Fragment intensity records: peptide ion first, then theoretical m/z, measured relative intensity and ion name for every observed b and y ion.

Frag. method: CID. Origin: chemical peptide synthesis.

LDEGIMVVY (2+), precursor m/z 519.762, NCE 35
182.081=465 y1,229.118=20 b2,
281.150=75 y2,358.161=43 b3,
380.218=55 y3,415.182=170 b4,
511.258=999 y4,528.266=209 b5,
624.343=18 y5,659.307=74 b6,
681.364=9 y6,758.375=77 b7,
810.407=46 y7,857.444=502 b8,
925.434=22 y8

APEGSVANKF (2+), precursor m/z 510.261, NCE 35
166.086=268 y1,169.097=85 b2,
294.181=63 y2,298.140=106 b3,
333.184=11 y6(2+),355.161=87 b4,
408.224=163 y3,426.217=88 y8(2+),
427.722=844 b9(2+),442.193=78 b5,
474.743=999 y9(2+),479.261=489 y4,
541.262=149 b6,578.330=92 y5,
612.299=160 b7,665.362=96 y6,
722.383=241 y7,726.342=180 b8,
851.426=224 y8,854.437=467 b9,
948.479=9 y9

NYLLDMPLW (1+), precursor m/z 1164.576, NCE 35
391.198=117 b3,415.234=331 y3,
504.282=47 b4,546.274=219 y4,
619.309=201 b5,661.301=97 y5,
750.349=999 b6,774.385=116 y6,
847.402=188 b7,887.470=225 y7,
960.486=941 b8,1050.533=32 y8

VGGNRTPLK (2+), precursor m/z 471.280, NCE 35
147.113=683 y1,157.097=15 b2,
214.119=83 b3,260.197=999 y2,
293.159=12 b6(2+),328.162=16 b4,
357.250=76 y3,393.235=63 y7(2+),
398.227=236 b8(2+),421.746=42 y8(2+),
458.297=50 y4,484.263=61 b5,
585.310=20 b6,614.398=28 y5,
682.363=228 b7,728.441=5 y6,
785.463=7 y7,795.447=528 b8,
842.484=4 y8

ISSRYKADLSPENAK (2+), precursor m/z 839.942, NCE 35
288.155=3 b3,332.193=89 y3,
437.219=2 y8(2+),444.257=58 b4,
461.235=17 y4,461.243=17 b8(2+),
558.288=489 y5,561.301=18 b10(2+),
607.320=29 b5,609.828=45 b11(2+),
618.317=6 y11(2+),645.320=254 y6,
674.349=70 b12(2+),696.367=18 y12(2+),
731.370=155 b13(2+),735.415=189 b6,
739.884=45 y13(2+),758.404=849 y7,
766.889=297 b14(2+),783.400=56 y14(2+),
806.452=114 b7,873.431=100 y8,
921.479=999 b8,944.468=136 y9,
1034.563=320 b9,1072.563=40 y10,
1121.595=429 b10,1218.648=17 b11,
1235.627=61 y11,1347.690=182 b12,
1461.733=31 b13,1532.770=23 b14

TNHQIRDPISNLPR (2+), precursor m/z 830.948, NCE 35
272.172=15 y2,353.157=13 b3,
385.256=11 y3,433.217=1 b7(2+),
456.251=3 y8(2+),481.215=21 b4,
499.299=11 y4,534.301=6 y9(2+),
538.286=10 b9(2+),581.802=4 b10(2+),
586.331=34 y5,594.299=22 b5,
638.823=33 b11(2+),654.873=5 y11(2+),
695.365=25 b12(2+),699.415=10 y6,
723.402=42 y12(2+),743.892=11 b13(2+),
750.401=35 b6,780.424=17 y13(2+),
796.468=999 y7,865.427=759 b7,
911.495=48 y8,962.480=2 b8,
1067.596=4 y9,1075.564=19 b9,
1162.596=4 b10,1180.680=6 y10,
1276.639=20 b11,1308.738=1 y11,
1389.723=46 b12,1445.797=1 y12,
1486.776=9 b13

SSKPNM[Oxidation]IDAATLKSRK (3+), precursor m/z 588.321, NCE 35
175.071=2 b2,303.166=22 b3,
303.214=22 y2,316.216=9 y5(2+),
331.152=19 b6(2+),366.740=31 y6(2+),
390.246=61 y3,400.219=16 b4,
402.259=11 y7(2+),437.777=145 y8(2+),
445.208=18 b8(2+),480.726=40 b9(2+),
495.291=58 y9(2+),514.262=54 b5,
516.245=42 b10(2+),518.341=114 y4,
551.833=77 y10(2+),623.311=15 b12(2+),
625.350=29 y11(2+),631.425=55 y5,
661.297=34 b6,682.372=50 y12(2+),
687.358=27 b13(2+),730.874=999 b14(2+),
730.898=999 y13(2+),774.381=24 b7,
794.946=54 y14(2+),803.510=24 y7,
808.925=78 b15(2+),838.462=10 y15(2+),
874.547=39 y8,889.408=53 b8,
960.445=12 b9,989.574=18 y9,
1031.483=9 b10,1102.658=6 y10,
1132.530=6 b11,1245.614=8 b12,
1249.693=1 y11

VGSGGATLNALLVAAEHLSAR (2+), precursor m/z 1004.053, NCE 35
333.188=29 y3,358.172=2 b5,
429.209=6 b6,446.272=50 y4,
530.257=10 b7,583.331=271 y5,
590.346=19 y11(2+),643.341=30 b8,
712.374=233 y6,739.428=31 y14(2+),
757.384=24 b9,781.420=14 b17(2+),
783.411=404 y7,789.952=87 y15(2+),
825.470=52 y16(2+),828.421=74 b10,
854.448=999 y8,881.478=19 b19(2+),
882.492=107 y18(2+),926.008=80 y19(2+),
941.505=137 b11,953.516=554 y9,
954.518=338 y20(2+),1054.589=80 b12,
1066.600=462 y10,1153.658=84 b13,
1179.684=387 y11,1224.695=56 b14,
1250.722=200 y12,1295.732=35 b15,
1364.765=355 y13,1424.774=28 b16,
1477.849=125 y14,1561.833=74 b17,
1578.896=80 y15,1649.933=7 y16,
1674.917=63 b18,1761.949=24 b19,
1763.976=3 y18,1832.986=22 b20,
1851.008=1 y19,1908.030=1 y20

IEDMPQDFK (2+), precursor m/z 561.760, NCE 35
243.134=257 b2,269.137=1 y4(2+),
294.181=113 y2,317.663=7 y5(2+),
358.161=232 b3,383.184=1 y6(2+),
409.208=38 y3,440.697=1 y7(2+),
489.201=112 b4,505.218=17 y8(2+),
537.267=19 y4,586.254=5 b5,
634.320=547 y5,714.313=22 b6,
765.360=149 y6,829.340=139 b7,
880.387=999 y7,976.408=22 b8,
1009.430=100 y8

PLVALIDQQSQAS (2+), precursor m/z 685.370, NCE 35
211.144=22 b2,305.146=10 y3,
310.213=62 b3,381.250=68 b4,
392.178=36 y4,494.334=167 b5,
520.236=49 y5,607.418=999 b6,
648.295=72 y6,722.445=79 b7,
763.322=752 y7,850.503=62 b8,
876.406=128 y8,978.562=106 b9,
989.490=75 y9,1060.527=111 y10,
1065.594=38 b10,1159.595=2 y11,
1193.652=102 b11,1264.690=5 b12